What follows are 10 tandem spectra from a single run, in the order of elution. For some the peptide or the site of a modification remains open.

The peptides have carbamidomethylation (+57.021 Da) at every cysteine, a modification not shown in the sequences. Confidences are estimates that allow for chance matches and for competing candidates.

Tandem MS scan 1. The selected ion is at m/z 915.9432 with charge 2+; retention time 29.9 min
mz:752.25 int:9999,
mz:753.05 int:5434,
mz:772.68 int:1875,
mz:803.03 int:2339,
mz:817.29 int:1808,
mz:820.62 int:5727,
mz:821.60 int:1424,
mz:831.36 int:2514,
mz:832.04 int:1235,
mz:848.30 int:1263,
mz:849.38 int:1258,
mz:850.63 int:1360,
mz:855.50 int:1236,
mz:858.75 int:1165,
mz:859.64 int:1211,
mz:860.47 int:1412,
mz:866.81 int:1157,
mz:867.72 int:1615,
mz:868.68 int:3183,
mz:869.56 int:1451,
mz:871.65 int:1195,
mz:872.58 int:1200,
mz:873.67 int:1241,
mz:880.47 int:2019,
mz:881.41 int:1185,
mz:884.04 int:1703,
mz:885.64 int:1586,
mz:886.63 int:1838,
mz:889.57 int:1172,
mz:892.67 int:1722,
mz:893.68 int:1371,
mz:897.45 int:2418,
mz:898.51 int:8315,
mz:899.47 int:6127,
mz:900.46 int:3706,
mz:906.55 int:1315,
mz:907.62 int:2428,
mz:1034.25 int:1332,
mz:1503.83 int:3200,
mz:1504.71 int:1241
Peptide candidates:
* AVGTPGGNSGGAGPGISTMSR	0.90
Fragment ions: {"848.30": "y8", "752.25": "y17²⁺", "880.47": "y20²⁺", "855.50": "b11", "831.36": "y8-NH3 or y19²⁺"}

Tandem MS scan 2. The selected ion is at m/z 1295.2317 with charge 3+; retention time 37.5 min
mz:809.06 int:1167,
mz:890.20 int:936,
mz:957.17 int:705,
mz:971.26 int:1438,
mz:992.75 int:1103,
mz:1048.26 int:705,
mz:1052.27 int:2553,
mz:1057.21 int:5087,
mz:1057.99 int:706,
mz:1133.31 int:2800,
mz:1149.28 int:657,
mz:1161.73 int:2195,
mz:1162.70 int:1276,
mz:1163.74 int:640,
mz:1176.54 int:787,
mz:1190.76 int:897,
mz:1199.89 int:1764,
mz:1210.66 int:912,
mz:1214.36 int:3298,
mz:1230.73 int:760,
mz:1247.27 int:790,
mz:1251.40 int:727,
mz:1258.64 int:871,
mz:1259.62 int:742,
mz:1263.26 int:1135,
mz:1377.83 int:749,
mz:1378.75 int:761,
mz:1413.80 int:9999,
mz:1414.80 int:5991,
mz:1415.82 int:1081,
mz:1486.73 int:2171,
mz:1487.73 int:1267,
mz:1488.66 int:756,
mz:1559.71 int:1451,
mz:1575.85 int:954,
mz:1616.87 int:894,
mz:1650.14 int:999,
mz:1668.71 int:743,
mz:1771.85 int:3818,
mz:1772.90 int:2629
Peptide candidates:
* ASVSSPSEQDAAEMPELLENSGVEEEDGDDDYVELK	0.60
Fragment ions: {"957.17": "y17²⁺", "1377.83": "y24²⁺", "809.06": "b16²⁺", "1559.71": "b30²⁺", "971.26": "b10-NH3", "1616.87": "b16 or b31²⁺"}

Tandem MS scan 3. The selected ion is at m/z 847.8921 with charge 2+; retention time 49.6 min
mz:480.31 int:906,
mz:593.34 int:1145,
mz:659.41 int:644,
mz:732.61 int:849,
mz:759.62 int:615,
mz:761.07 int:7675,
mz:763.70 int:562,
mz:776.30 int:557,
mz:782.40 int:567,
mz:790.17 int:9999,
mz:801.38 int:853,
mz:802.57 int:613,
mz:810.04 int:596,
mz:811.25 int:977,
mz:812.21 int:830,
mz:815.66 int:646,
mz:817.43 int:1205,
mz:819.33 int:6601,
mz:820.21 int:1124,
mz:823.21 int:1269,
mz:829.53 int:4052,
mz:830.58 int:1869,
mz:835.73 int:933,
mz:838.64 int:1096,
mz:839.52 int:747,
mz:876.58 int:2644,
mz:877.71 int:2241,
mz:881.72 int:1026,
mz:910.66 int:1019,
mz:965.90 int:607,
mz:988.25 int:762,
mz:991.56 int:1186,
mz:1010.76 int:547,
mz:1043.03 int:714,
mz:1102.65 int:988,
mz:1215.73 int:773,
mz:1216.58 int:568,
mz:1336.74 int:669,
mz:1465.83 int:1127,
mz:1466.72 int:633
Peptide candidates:
* TQEDTEDPSVIGEFK	0.90
Fragment ions: {"480.31": "y4", "593.34": "y5", "876.58": "y8", "991.56": "y9", "1336.74": "y12", "1465.83": "y13", "819.33": "b7", "1215.73": "b11", "801.38": "b7-H2O", "1102.65": "b10 or y10-H2O", "820.21": "b7+i", "1216.58": "b11+i", "1466.72": "y13+i"}

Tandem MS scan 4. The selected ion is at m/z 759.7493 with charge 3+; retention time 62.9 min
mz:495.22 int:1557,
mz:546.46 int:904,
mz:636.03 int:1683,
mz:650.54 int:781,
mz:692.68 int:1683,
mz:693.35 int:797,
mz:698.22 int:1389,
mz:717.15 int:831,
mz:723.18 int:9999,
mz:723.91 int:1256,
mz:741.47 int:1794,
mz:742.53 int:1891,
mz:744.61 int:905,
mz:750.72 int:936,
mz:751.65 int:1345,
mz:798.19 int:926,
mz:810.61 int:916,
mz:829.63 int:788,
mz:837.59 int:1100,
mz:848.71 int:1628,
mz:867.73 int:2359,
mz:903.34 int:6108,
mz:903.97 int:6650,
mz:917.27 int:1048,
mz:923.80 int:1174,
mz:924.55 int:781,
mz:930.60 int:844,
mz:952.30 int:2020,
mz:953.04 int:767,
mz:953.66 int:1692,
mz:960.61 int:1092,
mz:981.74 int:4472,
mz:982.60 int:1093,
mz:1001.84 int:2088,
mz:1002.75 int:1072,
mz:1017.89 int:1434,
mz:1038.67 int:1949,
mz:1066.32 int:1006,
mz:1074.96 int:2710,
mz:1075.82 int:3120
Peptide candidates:
* KFVGGSGQVSEQIMGLLGDKVK	0.90
Fragment ions: {"546.46": "y5", "829.63": "y8", "960.61": "y9", "923.80": "y18²⁺", "1001.84": "y20²⁺", "1074.96": "y21²⁺", "717.15": "y21³⁺", "650.54": "b13-H2O²⁺", "952.30": "y19²⁺ or b19²⁺", "1066.32": "b21²⁺ or y21-H2O²⁺"}

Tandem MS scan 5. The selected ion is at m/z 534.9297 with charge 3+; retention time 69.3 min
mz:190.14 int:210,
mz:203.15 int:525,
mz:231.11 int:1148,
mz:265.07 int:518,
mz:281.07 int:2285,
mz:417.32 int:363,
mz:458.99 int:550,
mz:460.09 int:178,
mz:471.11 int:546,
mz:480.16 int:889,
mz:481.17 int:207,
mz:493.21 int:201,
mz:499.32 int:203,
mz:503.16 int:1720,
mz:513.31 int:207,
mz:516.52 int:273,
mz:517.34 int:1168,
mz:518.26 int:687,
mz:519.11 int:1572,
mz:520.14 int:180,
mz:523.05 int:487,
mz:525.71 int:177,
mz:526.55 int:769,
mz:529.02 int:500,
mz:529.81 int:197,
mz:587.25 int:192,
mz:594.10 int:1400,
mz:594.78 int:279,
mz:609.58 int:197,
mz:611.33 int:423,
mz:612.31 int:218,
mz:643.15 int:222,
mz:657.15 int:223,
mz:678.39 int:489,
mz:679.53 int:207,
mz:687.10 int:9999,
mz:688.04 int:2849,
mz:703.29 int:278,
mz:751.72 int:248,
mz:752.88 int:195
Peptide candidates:
* DHICKDM[Oxidation]SALVAAR	0.90
Fragment ions: {"265.07": "y5²⁺", "687.10": "y7", "594.10": "b10²⁺", "688.04": "y7+i"}

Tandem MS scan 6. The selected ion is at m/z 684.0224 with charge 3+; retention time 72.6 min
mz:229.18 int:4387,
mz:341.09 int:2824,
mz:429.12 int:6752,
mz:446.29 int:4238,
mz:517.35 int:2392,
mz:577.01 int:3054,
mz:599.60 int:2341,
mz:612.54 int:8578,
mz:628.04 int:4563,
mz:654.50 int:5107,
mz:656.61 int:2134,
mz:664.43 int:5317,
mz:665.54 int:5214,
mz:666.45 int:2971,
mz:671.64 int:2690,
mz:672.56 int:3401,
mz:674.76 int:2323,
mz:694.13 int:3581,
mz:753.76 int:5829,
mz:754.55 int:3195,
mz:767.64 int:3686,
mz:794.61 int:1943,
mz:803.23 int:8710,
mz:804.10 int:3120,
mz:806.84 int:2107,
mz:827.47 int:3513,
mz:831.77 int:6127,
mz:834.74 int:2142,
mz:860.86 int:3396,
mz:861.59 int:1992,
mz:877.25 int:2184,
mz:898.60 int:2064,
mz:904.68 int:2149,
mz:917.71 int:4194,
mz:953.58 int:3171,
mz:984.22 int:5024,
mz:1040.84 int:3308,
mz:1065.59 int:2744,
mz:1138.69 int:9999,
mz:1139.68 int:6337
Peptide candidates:
* NQLALFHSAVAAYFAGNQK	0.90
Fragment ions: {"446.29": "y4", "517.35": "y5", "664.43": "y6", "827.47": "y7", "898.60": "y8", "904.68": "y17²⁺", "577.01": "b11²⁺", "612.54": "b12²⁺", "694.13": "b13²⁺", "767.64": "b14²⁺", "803.23": "b15²⁺", "831.77": "b16²⁺"}

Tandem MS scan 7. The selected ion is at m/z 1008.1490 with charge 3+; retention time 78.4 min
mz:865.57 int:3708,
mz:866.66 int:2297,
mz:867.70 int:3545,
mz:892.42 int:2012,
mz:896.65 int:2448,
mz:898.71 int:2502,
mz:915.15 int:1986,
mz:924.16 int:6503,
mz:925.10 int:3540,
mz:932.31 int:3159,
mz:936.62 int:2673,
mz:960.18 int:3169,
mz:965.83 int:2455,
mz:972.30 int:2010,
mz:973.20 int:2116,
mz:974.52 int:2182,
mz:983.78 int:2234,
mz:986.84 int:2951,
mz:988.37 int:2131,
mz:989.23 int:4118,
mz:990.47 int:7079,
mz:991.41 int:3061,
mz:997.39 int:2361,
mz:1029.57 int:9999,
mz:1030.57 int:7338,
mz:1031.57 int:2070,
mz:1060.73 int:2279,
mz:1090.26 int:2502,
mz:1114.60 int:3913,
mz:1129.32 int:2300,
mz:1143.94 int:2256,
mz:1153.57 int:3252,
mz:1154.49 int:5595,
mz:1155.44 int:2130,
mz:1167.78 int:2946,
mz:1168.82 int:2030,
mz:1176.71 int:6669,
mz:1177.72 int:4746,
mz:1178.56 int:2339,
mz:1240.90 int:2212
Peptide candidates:
* DLLNKVDSDTLCTEEIFPNEGAGTDLR	0.60
Fragment ions: {"1029.57": "y10", "1176.71": "y11", "867.70": "b15²⁺", "924.16": "b16²⁺", "1167.78": "b20²⁺", "932.31": "y9 or y25³⁺", "1030.57": "y10+i", "1177.72": "y11+i"}

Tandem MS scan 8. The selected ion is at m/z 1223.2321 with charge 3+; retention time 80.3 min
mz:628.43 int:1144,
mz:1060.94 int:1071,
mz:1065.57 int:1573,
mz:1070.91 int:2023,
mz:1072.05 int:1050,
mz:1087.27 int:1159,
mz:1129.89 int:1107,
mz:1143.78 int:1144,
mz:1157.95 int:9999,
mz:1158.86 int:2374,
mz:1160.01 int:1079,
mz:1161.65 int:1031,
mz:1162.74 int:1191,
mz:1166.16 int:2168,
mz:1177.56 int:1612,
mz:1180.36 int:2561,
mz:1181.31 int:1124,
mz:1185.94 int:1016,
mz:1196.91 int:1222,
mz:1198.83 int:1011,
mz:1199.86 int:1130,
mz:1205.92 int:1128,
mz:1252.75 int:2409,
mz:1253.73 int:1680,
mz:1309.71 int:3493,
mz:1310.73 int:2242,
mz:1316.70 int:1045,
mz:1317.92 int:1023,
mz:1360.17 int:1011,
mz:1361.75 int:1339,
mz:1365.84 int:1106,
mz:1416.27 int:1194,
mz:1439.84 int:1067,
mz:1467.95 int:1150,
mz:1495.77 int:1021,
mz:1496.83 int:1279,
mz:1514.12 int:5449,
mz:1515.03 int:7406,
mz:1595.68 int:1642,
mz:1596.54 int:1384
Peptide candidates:
* SEVYYPGETVVHGPGEATAVEWGPNTWMVEYGR	0.60
Fragment ions: {"1252.75": "y10", "1309.71": "y11", "1495.77": "y12", "1514.12": "y28²⁺", "1595.68": "y29²⁺", "1361.75": "b12", "1087.27": "b21²⁺", "1180.36": "b22²⁺", "1199.86": "b23-H2O²⁺", "1253.73": "y10+i", "1310.73": "y11+i"}

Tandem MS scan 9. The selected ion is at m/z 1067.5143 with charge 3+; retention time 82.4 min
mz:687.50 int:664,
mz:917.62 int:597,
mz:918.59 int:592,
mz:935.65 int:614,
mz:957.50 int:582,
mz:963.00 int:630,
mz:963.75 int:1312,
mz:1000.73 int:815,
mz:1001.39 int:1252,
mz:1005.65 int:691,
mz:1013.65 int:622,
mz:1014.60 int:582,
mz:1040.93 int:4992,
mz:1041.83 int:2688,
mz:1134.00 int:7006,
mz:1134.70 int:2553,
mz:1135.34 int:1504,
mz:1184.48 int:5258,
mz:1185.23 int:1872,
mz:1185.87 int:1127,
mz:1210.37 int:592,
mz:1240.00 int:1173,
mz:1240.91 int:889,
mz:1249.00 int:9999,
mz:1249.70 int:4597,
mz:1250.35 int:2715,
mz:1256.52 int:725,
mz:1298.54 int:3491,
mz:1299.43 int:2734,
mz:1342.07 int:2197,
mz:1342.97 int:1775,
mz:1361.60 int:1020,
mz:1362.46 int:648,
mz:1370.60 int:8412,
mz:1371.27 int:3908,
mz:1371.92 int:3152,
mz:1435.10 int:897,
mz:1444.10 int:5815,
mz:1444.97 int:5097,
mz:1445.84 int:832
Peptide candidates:
* NSLFGSVETWPWQVLSTGGKEDVSYEER	0.90
Fragment ions: {"1040.93": "y18²⁺", "1134.00": "y19²⁺", "1184.48": "y20²⁺", "1249.00": "y21²⁺", "1298.54": "y22²⁺", "1342.07": "y23²⁺", "1370.60": "y24²⁺", "1444.10": "y25²⁺", "963.00": "y25³⁺", "1000.73": "y26³⁺", "935.65": "b9", "1210.37": "b22²⁺", "687.50": "b7-H2O", "917.62": "b9-H2O", "1361.60": "y24-NH3²⁺ or y24-H2O²⁺"}

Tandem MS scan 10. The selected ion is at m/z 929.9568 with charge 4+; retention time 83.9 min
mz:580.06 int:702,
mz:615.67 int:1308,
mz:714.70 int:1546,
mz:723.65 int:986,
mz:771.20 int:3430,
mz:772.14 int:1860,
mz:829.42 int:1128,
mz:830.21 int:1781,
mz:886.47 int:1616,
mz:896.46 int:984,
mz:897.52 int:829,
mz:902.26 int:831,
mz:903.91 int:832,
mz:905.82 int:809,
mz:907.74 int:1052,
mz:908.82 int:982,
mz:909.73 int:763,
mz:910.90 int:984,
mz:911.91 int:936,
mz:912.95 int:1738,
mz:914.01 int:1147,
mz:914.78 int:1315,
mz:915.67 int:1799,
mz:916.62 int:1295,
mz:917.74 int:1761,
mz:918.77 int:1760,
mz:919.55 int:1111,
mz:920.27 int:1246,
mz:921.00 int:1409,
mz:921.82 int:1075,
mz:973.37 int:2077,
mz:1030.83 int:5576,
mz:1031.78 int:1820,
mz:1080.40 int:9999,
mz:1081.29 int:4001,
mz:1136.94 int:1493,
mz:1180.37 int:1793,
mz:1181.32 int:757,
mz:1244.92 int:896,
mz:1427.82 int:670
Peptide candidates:
* TGPAATTLSDTAAAESLVDSSEVTVIGFFKDAGSDSAK	0.60
Fragment ions: {"1030.83": "y20²⁺", "1080.40": "y21²⁺", "1136.94": "y22²⁺", "1180.37": "y23²⁺", "580.06": "b13²⁺", "1427.82": "b16-H2O", "973.37": "y19²⁺ or y29³⁺", "1244.92": "b26²⁺ or y24²⁺"}

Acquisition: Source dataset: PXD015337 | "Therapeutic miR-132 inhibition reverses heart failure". The sample material stems from Rattus norvegicus. Sample conditions: material: neonatal rat cardiomyocytes, membrane protein fraction. Peptides were generated by digestion with trypsin. Spectra from Orbitrap Fusion Lumos. Fragment masses are of low resolution, good to about 0.5 m/z.